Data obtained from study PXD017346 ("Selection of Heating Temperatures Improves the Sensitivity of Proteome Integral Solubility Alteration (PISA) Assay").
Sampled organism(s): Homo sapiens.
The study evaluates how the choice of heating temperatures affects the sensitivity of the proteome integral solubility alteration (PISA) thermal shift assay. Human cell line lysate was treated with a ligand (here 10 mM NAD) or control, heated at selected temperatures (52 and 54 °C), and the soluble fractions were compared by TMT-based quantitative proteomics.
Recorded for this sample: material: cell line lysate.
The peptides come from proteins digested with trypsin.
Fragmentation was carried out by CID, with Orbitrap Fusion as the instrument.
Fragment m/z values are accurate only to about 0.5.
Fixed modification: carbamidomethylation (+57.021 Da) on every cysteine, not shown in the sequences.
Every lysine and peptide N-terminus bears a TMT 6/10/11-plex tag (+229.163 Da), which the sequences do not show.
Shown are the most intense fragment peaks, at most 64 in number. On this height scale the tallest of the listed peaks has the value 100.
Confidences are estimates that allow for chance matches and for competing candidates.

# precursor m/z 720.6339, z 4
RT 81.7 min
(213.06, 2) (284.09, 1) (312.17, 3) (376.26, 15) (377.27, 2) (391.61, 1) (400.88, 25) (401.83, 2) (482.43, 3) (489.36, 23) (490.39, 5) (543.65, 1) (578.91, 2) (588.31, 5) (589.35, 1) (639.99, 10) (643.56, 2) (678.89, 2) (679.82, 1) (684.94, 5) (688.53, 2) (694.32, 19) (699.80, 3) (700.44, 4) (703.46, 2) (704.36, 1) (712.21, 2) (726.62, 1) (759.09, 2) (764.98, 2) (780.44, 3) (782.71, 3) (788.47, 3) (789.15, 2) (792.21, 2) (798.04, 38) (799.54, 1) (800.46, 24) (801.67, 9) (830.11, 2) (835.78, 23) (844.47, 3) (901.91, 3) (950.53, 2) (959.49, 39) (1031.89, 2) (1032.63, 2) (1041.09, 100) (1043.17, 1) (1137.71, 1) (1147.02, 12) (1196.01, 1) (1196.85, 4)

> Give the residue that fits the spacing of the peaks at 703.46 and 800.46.
Delta = 97.00; match: proline (P) (residue mass 97.05).

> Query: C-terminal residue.
Lysine, i.e. K.

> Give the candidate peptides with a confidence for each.
MTLLHFLAELCENDYPDVLK (prob. 99%)

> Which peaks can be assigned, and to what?
798.04 (y11++), 400.88 (y5++), 800.46 (y5+), 489.36 (y2+), 376.26 (y1+), 1147.02 (b17++), 490.39 (y2+ M+1), 588.31 (y3+), 844.47 (b12++), 699.80 (b10++), 482.43 (y6++), 703.46 (y4+), 578.91 (b8++), 377.27 (y1+ M+1), 688.53 (b4+), 643.56 (b9++), 589.35 (y3+ M+1), 704.36 (y4+ M+1)